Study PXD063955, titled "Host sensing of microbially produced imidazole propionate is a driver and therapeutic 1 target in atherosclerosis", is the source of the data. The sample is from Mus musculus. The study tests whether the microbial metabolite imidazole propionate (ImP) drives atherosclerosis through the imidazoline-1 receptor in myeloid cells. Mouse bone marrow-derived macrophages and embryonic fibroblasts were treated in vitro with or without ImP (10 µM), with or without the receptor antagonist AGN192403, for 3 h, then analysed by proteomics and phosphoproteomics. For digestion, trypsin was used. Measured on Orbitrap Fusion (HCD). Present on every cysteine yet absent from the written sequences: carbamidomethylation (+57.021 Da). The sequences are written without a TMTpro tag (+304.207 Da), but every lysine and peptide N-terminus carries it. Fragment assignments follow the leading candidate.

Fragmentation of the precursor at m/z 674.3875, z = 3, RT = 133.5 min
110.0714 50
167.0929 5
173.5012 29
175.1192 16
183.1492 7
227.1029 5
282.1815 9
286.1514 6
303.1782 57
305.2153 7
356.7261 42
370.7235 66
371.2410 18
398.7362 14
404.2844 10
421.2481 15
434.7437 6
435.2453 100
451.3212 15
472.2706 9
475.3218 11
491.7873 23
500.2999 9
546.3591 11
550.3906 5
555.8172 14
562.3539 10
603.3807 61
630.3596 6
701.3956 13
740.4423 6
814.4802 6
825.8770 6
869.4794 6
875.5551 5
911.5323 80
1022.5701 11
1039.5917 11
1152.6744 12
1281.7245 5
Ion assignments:
110.07 imm(H)
175.12 y1
282.18 internal PLA
286.15 y2-NH3
303.18 y2
305.22 whole tag
370.72 b5++
398.74 y7-H2O++
404.28 b1
435.25 b6++
475.32 b2
491.79 b7++
546.36 b3
555.82 b8++
603.38 b4
630.36 y5
701.40 y6
740.44 b5
814.48 y7
869.48 b6
911.53 y8
1022.57 y9-NH3
1039.59 y9
1152.67 y10
1281.72 y11
Top hit: VAAGHELQPLAIVDQR, very high
Order not shown by the fragments: I12-D14